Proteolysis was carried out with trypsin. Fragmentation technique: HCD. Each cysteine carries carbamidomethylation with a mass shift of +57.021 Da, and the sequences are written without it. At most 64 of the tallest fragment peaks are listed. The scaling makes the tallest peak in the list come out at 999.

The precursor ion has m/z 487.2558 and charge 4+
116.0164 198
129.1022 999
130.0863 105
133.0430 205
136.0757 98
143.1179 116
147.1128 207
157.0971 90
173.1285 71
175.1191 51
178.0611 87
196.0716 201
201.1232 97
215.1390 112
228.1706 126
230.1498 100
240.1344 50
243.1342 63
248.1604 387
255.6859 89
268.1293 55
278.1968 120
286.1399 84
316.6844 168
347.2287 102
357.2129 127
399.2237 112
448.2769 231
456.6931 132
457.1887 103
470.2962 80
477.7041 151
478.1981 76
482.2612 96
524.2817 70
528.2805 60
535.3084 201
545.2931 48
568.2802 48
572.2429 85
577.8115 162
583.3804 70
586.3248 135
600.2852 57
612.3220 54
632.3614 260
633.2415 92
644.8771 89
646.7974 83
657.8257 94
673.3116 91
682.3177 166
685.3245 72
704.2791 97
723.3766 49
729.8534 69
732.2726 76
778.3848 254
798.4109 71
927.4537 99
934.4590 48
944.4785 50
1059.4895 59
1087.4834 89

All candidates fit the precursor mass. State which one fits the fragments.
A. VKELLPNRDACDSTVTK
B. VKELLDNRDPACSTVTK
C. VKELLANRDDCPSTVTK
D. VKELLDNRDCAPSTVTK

(C)

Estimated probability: 99%
Assigned peaks:
m/z 129.1022: y1-H2O+
m/z 248.1604: y2+
m/z 632.3614: y6+
m/z 448.2769: y4+
m/z 147.1128: y1+
m/z 133.0430: imm(C(cam))
m/z 535.3084: y5+
m/z 316.6844: y6++
m/z 682.3177: y12++
m/z 577.8115: b10++
m/z 357.2129: b3+
m/z 228.1706: b2+
m/z 130.0863: y1-NH3+
m/z 347.2287: y3+
m/z 230.1498: y2-H2O+
m/z 657.8257: b11++
m/z 673.3116: y12-H2O++
m/z 286.1399: int PST
m/z 646.7974: y11++
m/z 470.2962: b4+
m/z 583.3804: b5+
m/z 729.8534: y13-H2O++
m/z 268.1293: int PST-H2O